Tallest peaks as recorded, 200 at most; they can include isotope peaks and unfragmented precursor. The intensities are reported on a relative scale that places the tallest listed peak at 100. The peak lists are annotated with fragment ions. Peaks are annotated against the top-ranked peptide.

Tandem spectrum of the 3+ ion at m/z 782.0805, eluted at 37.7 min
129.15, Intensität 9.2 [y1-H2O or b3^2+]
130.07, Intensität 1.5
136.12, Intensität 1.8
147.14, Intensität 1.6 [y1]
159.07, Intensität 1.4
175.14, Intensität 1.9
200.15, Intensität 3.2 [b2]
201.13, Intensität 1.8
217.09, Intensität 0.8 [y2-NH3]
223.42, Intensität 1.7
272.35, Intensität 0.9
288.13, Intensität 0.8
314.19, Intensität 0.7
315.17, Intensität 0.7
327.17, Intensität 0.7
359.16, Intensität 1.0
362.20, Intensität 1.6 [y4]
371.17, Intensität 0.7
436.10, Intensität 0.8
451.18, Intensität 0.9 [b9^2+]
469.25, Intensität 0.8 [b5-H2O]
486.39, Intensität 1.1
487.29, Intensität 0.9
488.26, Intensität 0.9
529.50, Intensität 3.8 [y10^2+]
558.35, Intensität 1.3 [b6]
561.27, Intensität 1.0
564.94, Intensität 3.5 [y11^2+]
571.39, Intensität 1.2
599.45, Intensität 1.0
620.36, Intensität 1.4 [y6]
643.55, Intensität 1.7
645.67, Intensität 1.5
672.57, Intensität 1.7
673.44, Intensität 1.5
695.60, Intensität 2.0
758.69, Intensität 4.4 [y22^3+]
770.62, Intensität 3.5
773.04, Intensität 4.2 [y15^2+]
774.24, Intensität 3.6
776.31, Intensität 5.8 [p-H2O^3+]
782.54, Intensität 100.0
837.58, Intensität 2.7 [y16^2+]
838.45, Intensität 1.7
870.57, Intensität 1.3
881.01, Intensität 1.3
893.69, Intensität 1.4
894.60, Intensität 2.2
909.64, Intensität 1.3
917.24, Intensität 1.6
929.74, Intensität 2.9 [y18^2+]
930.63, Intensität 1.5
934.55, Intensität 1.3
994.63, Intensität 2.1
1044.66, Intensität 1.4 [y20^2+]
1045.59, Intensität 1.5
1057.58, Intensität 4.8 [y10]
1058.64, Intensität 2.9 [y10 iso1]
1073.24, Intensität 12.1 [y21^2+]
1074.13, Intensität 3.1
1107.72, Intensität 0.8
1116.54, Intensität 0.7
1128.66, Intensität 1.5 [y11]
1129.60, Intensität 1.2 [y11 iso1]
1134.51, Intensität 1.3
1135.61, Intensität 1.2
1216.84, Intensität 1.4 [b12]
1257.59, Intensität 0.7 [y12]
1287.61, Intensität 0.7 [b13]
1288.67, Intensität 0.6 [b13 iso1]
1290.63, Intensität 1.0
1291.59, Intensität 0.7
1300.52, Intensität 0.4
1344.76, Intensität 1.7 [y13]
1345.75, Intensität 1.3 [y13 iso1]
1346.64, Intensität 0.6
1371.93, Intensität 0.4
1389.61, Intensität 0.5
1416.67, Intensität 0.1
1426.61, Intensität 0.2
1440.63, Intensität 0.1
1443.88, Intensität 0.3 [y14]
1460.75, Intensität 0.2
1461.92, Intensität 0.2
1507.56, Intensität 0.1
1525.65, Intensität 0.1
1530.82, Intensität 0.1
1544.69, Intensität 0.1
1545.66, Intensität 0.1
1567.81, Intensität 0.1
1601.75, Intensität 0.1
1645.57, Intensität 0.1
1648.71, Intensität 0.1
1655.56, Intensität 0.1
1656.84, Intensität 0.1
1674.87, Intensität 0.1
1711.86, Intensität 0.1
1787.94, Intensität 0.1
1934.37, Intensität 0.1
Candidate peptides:
  AKGTEAIETVSEAPLKVEEAGSK | confident, 99%
Modified residues: none; Precursor mass error: +1.2 ppm; Intensity explained: 32%; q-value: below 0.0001; Protein: Nuclear receptor corepressor 2 (Ncor2, Q9WU42); Residues: 877-899; Organism: Mus musculus; Precursor neutral mass: 2343.220 Da

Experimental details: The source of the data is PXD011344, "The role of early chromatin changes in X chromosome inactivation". Biological source: Mus musculus. Recorded for this sample: strain: TX1072 female embryonic stem cell line or derived clone; material: embryonic stem cell nuclear extract; extract: anti-FLAG immunoprecipitation, on-bead digest. Cleaved with trypsin. These are HCD spectra acquired on Orbitrap Fusion. Fragment masses are of low resolution, good to about 0.5 m/z.